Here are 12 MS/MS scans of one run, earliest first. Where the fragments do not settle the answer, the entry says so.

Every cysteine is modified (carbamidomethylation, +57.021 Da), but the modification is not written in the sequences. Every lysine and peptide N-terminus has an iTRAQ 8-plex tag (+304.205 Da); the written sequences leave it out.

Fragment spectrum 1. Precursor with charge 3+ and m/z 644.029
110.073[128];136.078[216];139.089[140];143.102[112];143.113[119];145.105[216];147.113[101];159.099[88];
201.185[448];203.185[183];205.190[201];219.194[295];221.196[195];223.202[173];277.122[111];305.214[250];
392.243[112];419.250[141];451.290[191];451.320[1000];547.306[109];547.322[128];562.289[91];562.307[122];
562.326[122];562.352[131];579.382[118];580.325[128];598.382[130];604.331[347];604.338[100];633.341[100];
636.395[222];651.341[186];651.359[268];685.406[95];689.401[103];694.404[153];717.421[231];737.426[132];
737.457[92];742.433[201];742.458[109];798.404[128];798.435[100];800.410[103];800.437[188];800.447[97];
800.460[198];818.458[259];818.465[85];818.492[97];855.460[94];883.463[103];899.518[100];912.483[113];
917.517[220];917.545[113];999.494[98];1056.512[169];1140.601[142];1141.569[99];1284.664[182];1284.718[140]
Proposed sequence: NQGLTVFETGQK [0.99]
Calculated monoisotopic mass: 1929.0781 Da
Explained intensity: 27%
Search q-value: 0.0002
Observed mass: 1929.065 Da
Identified fragments: 451.320 [y_1], 579.382 [y_2], 636.395 [y_3], 737.457 [y_4], 419.250 [b_1], 547.322 [b_2], 604.338 [b_3], 717.421 [b_4], 818.465 [b_5], 917.545 [b_6], 562.352 [y_2-NH3], 800.460 [b_5-H2O], 899.518 [b_6-H2O], 305.214 [cleaved tag]

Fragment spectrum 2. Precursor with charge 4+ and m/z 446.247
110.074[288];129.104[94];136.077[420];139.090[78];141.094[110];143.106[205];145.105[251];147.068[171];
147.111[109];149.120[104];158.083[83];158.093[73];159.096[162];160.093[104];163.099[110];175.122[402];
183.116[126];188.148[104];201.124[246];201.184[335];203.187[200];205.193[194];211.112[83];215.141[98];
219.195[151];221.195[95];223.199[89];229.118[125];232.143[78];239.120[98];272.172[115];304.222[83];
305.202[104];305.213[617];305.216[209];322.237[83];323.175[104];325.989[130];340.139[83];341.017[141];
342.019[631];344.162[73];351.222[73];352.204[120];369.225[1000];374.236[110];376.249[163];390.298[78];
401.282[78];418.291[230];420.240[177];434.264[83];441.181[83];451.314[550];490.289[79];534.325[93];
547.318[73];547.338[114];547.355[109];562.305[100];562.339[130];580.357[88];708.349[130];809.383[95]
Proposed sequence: IEVDLVTHSDPPR [0.99]
Calculated monoisotopic mass: 1780.9626 Da
Explained intensity: 30%
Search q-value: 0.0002
Observed mass: 1780.959 Da
Identified fragments: 175.122 [y_1], 272.172 [y_2], 369.225 [y_3], 708.349 [y_6], 809.383 [y_7], 418.291 [b_1], 547.338 [b_2], 158.093 [y_1-NH3], 352.204 [y_3-NH3], 390.298 [a_1], 110.074 [Imm-H], 305.213 [cleaved tag]

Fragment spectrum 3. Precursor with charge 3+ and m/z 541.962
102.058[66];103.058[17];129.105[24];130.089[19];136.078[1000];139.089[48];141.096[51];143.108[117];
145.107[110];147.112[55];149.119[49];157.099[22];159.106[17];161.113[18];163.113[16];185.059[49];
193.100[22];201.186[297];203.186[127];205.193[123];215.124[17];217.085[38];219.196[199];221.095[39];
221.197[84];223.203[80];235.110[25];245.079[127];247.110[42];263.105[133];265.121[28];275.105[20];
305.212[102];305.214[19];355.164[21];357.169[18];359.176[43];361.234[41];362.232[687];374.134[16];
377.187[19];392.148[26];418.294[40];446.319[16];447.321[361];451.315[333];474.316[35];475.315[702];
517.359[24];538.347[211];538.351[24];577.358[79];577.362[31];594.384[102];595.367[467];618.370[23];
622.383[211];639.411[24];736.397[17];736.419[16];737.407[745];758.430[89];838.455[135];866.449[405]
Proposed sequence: GLFDEYGSK [0.99]
Calculated monoisotopic mass: 1622.8765 Da
Explained intensity: 54%
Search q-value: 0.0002
Observed mass: 1622.864 Da
Identified fragments: 451.315 [y_1], 538.351 [y_2], 595.367 [y_3], 758.430 [y_4], 362.232 [b_1], 475.315 [b_2], 622.383 [b_3], 737.407 [b_4], 866.449 [b_5], 577.362 [y_3-H2O], 447.321 [a_2], 594.384 [a_3], 838.455 [a_5], 305.212 [cleaved tag]

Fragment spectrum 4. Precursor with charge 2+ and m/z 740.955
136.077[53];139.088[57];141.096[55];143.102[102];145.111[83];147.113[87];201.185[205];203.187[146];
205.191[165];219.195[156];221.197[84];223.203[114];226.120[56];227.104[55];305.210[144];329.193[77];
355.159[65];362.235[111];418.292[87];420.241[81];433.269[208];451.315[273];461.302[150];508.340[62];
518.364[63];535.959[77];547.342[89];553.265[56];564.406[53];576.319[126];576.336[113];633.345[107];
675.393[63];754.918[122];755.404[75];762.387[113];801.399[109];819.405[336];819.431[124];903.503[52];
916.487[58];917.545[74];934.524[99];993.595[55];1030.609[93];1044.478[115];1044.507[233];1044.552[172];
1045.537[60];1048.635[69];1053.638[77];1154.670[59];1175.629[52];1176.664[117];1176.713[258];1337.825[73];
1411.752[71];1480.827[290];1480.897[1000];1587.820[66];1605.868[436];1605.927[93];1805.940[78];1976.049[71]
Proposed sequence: QLELEIK [0.40]; else QLELELK [0.40]
I/L variants: identical fragment masses.
Observed mass: 1479.895 Da
Identified fragments, assuming the first: 451.315 [y_1], 564.406 [y_2], 1048.635 [y_6], 433.269 [b_1], 675.393 [b_3], 1030.609 [b_6], 917.545 [y_5-H2O], 518.364 [a_2], 305.210 [cleaved tag]

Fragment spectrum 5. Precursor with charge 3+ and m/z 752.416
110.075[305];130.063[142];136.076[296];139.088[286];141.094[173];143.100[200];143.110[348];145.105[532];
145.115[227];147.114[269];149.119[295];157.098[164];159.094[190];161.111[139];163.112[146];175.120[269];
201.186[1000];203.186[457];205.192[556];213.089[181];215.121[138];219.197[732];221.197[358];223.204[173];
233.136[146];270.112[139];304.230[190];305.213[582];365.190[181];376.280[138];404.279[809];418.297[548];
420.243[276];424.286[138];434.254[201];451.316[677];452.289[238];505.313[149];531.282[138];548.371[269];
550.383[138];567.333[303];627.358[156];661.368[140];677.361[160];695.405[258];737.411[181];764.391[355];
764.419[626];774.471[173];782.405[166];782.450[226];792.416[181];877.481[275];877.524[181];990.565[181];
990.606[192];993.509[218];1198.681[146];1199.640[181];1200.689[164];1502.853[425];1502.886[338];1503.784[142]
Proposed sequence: VYQSPDGTLLIHNLQPR [0.90]
Calculated monoisotopic mass: 2254.2377 Da
Explained intensity: 21%
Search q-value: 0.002
Observed mass: 2254.226 Da
Identified fragments: 175.120 [y_1], 627.358 [y_5], 764.419 [y_6], 990.565 [y_8], 737.411 [y_13^2], 404.279 [b_1], 695.405 [b_3], 782.450 [b_4], 376.280 [a_1], 136.076 [Imm-Y], 305.213 [cleaved tag]

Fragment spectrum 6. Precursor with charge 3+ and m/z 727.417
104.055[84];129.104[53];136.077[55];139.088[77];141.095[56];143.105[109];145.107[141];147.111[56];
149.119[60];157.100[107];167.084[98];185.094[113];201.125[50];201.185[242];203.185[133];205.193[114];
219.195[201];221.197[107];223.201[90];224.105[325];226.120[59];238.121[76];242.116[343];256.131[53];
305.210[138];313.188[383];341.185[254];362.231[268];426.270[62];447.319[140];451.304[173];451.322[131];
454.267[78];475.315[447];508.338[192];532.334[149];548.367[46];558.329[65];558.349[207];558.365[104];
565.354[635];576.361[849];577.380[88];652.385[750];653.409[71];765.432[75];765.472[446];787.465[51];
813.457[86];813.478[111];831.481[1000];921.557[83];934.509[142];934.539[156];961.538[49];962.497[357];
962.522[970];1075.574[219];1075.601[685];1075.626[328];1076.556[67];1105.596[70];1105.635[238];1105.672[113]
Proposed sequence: GLTPTGMLPSGVLSGGK [0.99]
Calculated monoisotopic mass: 2179.2496 Da
Explained intensity: 54%
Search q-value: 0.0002
Observed mass: 2179.229 Da
Identified fragments: 508.338 [y_2], 565.354 [y_3], 652.385 [y_4], 765.472 [y_5], 921.557 [y_7], 1105.635 [y_9], 362.231 [b_1], 475.315 [b_2], 576.361 [b_3], 831.481 [b_6], 962.522 [b_7], 1075.601 [b_8], 558.349 [b_3-H2O], 813.478 [b_6-H2O], 447.319 [a_2], 548.367 [a_3], 305.210 [cleaved tag]

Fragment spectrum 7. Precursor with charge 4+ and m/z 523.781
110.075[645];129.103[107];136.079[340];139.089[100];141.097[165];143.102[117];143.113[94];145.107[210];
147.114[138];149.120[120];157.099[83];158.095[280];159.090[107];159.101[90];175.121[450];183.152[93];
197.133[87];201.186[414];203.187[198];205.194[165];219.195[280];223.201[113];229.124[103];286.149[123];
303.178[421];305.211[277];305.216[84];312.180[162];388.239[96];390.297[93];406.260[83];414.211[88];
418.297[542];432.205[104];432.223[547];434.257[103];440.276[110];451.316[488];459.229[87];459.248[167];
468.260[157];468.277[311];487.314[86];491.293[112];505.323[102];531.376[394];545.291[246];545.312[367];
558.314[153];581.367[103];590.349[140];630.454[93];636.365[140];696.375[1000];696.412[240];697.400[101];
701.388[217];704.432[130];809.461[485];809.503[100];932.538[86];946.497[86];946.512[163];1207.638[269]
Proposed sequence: YIDIHFNPSGVIEGAR [0.99]
Calculated monoisotopic mass: 2091.1056 Da
Explained intensity: 38%
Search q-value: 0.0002
Observed mass: 2091.095 Da
Identified fragments: 175.121 [y_1], 303.178 [y_3], 432.223 [y_4], 545.312 [y_5], 701.388 [y_7], 468.277 [b_1], 581.367 [b_2], 696.375 [b_3], 809.461 [b_4], 946.512 [b_5], 1207.638 [b_7], 158.095 [y_1-NH3], 286.149 [y_3-NH3], 414.211 [y_4-H2O], 440.276 [a_1], 305.216 [cleaved tag]

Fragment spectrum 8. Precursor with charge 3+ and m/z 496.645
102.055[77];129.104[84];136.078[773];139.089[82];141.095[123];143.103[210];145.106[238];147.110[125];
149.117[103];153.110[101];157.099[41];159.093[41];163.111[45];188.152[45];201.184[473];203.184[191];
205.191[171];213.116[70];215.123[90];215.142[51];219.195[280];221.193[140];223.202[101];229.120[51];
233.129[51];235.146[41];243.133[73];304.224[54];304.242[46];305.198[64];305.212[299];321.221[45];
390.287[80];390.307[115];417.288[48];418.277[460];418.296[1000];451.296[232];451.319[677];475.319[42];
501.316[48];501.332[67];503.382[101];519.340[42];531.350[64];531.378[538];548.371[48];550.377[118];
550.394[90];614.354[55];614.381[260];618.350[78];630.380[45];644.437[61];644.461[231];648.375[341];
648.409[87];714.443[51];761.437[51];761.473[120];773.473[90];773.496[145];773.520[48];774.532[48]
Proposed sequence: ITELLYK [0.95]
Calculated monoisotopic mass: 1486.9220 Da
Explained intensity: 39%
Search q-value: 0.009
Observed mass: 1486.913 Da
Identified fragments: 451.319 [y_1], 614.381 [y_2], 418.296 [b_1], 519.340 [b_2], 648.375 [b_3], 761.473 [b_4], 501.332 [b_2-H2O], 630.380 [b_3-H2O], 390.307 [a_1], 102.055 [Imm-E], 136.078 [Imm-Y], 305.212 [cleaved tag]

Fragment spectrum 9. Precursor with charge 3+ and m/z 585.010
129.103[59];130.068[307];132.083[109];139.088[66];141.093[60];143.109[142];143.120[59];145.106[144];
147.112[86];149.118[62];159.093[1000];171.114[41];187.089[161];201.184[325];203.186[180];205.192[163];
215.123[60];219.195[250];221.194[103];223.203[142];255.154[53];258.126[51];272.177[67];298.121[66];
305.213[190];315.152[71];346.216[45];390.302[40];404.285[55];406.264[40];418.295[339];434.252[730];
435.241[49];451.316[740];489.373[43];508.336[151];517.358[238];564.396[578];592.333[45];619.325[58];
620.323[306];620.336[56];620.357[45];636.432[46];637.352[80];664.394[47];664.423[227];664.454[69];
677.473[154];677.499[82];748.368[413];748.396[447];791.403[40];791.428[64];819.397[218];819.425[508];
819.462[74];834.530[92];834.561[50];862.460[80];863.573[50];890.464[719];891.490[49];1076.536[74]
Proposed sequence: EWQAAWLLK [0.99]
Calculated monoisotopic mass: 1752.0184 Da
Explained intensity: 48%
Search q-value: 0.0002
Observed mass: 1752.008 Da
Identified fragments: 451.316 [y_1], 564.396 [y_2], 677.499 [y_3], 863.573 [y_4], 434.252 [b_1], 620.336 [b_2], 748.396 [b_3], 819.425 [b_4], 890.464 [b_5], 1076.536 [b_6], 406.264 [a_1], 592.333 [a_2], 791.428 [a_4], 159.093 [Imm-W], 305.213 [cleaved tag]

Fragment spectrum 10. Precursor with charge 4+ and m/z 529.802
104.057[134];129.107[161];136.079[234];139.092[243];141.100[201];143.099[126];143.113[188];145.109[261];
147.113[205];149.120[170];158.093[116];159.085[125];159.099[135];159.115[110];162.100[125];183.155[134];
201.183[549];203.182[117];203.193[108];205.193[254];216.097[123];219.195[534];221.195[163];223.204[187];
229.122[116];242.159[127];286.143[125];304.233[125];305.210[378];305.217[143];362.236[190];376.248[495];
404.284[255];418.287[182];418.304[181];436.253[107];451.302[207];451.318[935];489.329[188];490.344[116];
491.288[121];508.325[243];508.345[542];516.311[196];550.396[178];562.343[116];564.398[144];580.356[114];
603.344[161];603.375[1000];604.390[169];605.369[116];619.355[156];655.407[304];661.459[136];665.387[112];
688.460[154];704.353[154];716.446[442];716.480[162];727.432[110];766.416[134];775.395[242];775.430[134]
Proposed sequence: ALNILQSTNMAFGK [0.90]
Calculated monoisotopic mass: 2115.1972 Da
Explained intensity: 28%
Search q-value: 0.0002
Observed mass: 2115.179 Da
Identified fragments: 451.318 [y_1], 508.345 [y_2], 655.407 [y_3], 376.248 [b_1], 489.329 [b_2], 603.375 [b_3], 305.210 [cleaved tag]

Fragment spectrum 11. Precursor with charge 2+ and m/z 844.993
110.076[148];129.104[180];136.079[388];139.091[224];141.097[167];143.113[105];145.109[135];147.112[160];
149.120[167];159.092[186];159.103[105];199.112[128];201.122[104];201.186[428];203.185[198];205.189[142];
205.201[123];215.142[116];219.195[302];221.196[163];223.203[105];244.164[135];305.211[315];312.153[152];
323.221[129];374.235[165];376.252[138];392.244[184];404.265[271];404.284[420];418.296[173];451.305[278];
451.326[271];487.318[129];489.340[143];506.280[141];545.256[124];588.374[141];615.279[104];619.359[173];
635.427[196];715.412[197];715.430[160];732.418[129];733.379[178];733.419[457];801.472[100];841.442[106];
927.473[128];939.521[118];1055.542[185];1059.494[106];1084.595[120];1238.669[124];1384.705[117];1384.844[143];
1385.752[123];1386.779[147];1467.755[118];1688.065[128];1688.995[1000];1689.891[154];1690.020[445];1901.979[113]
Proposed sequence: SLTWFDALK [0.90]
Calculated monoisotopic mass: 1687.9759 Da
Explained intensity: 9%
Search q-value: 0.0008
Observed mass: 1687.971 Da
Identified fragments: 392.244 [b_1], 939.521 [b_5], 1238.669 [b_8], 487.318 [b_2-H2O], 159.092 [Imm-W], 305.211 [cleaved tag]

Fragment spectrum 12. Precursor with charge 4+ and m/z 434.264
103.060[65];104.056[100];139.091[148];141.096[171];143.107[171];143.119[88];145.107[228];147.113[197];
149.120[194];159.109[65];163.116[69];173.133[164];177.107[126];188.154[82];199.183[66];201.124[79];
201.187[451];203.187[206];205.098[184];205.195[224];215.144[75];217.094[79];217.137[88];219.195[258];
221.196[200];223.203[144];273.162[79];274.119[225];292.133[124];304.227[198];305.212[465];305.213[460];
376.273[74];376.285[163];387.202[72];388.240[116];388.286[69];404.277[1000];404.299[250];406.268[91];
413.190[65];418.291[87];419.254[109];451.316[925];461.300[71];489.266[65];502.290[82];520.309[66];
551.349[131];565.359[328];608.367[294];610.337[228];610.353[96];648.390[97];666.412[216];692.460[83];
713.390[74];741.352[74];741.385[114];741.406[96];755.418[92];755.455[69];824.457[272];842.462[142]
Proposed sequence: VFGFSLITNK [0.99]
Calculated monoisotopic mass: 1733.0337 Da
Explained intensity: 36%
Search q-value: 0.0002
Observed mass: 1733.027 Da
Identified fragments: 451.316 [y_1], 565.359 [y_2], 666.412 [y_3], 404.277 [b_1], 551.349 [b_2], 608.367 [b_3], 842.462 [b_5], 648.390 [y_3-H2O], 824.457 [b_5-H2O], 376.285 [a_1], 305.212 [cleaved tag]

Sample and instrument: This sample is of Felis catus origin. Conditions of this sample: time: 7 days post-infection. The digest was prepared with trypsin. Measured on TripleTOF 5600.